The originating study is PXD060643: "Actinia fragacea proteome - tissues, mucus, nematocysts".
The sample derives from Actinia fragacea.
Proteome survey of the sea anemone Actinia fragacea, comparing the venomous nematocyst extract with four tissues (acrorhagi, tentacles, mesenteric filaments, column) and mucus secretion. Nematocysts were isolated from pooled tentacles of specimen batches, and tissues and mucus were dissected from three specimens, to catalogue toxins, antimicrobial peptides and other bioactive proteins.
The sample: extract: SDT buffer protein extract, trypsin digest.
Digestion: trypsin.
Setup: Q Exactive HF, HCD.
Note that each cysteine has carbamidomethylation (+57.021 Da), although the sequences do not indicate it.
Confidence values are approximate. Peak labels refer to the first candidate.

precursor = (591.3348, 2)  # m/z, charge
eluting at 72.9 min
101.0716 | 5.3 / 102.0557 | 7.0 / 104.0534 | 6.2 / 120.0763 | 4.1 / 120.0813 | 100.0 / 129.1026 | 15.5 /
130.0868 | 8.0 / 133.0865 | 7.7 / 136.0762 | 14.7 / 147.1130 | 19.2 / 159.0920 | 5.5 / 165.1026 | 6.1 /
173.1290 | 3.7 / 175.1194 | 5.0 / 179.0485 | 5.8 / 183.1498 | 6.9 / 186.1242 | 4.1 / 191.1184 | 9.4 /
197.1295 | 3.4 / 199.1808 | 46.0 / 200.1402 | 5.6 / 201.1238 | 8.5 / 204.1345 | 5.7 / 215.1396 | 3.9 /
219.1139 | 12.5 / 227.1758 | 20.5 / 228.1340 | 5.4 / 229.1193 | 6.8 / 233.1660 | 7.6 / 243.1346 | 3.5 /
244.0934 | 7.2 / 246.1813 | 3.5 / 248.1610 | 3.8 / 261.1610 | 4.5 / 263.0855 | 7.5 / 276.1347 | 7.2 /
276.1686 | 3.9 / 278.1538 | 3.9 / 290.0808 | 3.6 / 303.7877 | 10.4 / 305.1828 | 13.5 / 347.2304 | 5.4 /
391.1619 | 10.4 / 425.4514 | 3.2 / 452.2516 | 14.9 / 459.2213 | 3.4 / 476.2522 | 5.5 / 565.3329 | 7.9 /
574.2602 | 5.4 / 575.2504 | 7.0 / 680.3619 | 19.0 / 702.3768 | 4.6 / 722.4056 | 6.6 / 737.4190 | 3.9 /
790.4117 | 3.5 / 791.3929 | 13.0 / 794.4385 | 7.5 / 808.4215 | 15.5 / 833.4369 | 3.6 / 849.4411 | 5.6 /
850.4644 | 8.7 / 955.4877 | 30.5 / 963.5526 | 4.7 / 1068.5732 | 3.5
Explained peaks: 147.1130: y(1) +K | 204.1345: y(2) +G | 305.1828: y(3) +T | 452.2516: y(4) +F | 565.3329: y(5) +I | 680.3619: y(6) +D | 808.4215: y(7) +Q | 955.4877: y(8) +F | 1068.5732: y(9) +L | 227.1758: b(2) +LL | 129.1026: y(1)-H2O | 130.0868: y(1)-NH3 | 186.1242: y(2)-H2O | 790.4117: y(7)-H2O | 791.3929: y(7)-NH3 | 199.1808: a(2) | 201.1238: internal DI-CO | 229.1193: internal DI | 233.1660: internal LF-CO | 244.0934: internal QD | 261.1610: internal LF | 276.1347: internal FQ | 391.1619: internal FQD | 101.0716: Q immonium | 120.0813: F immonium
Best candidate: LLFQDIFTGK
Probability correct: 0.99
PTMs: none
Elemental formula: C57H88N12O15
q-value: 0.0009